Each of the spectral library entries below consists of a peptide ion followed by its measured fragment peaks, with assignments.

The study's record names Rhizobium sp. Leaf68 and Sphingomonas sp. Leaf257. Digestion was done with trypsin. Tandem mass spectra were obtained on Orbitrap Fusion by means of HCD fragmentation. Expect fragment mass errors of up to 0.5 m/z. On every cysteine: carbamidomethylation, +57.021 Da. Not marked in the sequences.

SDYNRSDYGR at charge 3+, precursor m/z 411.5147
moz=111.95 height=45
moz=115.09 height=201
moz=116.04 height=29
moz=131.04 height=73
moz=136.05 height=443 assignment=imm Y
moz=136.97 height=33
moz=157.00 height=375 assignment=y1-H2O
moz=158.07 height=124
moz=173.07 height=28
moz=175.05 height=306 assignment=y1 or a2
moz=176.11 height=35
moz=203.03 height=100 assignment=b2
moz=215.05 height=58
moz=232.13 height=72 assignment=y2
moz=251.12 height=97
moz=278.06 height=23
moz=335.13 height=24
moz=357.44 height=24
moz=359.19 height=35
moz=365.85 height=23
moz=367.78 height=23
moz=368.81 height=45
moz=377.30 height=119 assignment=y6++
moz=378.16 height=40
moz=388.02 height=29
moz=394.04 height=23
moz=395.22 height=537 assignment=y3
moz=396.21 height=79 assignment=y3 13C
moz=406.27 height=23
moz=417.20 height=64
moz=425.65 height=82 assignment=y7-NH3++ or y7-H2O++
moz=434.26 height=297 assignment=y7++
moz=434.95 height=49
moz=439.25 height=47
moz=455.36 height=32
moz=473.29 height=61
moz=474.24 height=25
moz=493.23 height=35
moz=497.57 height=29
moz=498.45 height=42
moz=499.23 height=37
moz=506.96 height=128 assignment=y8-H2O++
moz=510.26 height=59 assignment=y4
moz=511.26 height=28
moz=515.88 height=999 assignment=y8++
moz=516.82 height=43
moz=521.03 height=58
moz=564.46 height=94 assignment=y9-H2O++
moz=565.29 height=24
moz=573.39 height=179 assignment=y9++
moz=574.21 height=26
moz=579.20 height=36
moz=597.27 height=120 assignment=y5
moz=619.15 height=28
moz=636.27 height=245 assignment=b5
moz=637.32 height=77 assignment=b5 13C
moz=693.46 height=26
moz=733.36 height=25
moz=736.34 height=36
moz=751.31 height=60
moz=850.41 height=54
moz=851.58 height=32
moz=856.38 height=24
moz=874.33 height=35
Confidence in the match: 99%